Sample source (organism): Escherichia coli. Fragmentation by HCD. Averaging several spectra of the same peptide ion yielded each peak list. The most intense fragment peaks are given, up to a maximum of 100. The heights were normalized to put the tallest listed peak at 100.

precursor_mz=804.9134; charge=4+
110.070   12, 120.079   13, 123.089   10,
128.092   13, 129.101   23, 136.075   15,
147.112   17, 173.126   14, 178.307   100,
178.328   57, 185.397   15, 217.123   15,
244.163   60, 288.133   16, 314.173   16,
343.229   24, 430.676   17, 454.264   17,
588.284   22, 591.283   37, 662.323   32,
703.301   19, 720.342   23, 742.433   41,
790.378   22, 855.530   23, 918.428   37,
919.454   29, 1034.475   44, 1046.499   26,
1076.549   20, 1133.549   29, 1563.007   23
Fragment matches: y1 +K = 147.112, y2 +P = 244.163, y3 +V = 343.229, y7 = 742.433, y8 +L = 855.530, b6 = 591.283, b7 +A = 662.323, b8 +Q = 790.378, b9 +Q = 918.428, b10 +Q = 1046.499, b11(2+) +E = 588.284, y1-18 = 129.101, H immonium = 110.070
Candidate: HIGPDAAQQQEM(ox)LN(deam)AVGAQSLNALTGQIVPK, probability 50%; or HIGPDAAQQQEM(ox)LNAVGAQSLN(deam)ALTGQIVPK, probability 40%
Same sequence; the site is what is uncertain.
Protein: Glycine dehydrogenase (decarboxylating) (gcvP, P33195)
Location: 18-48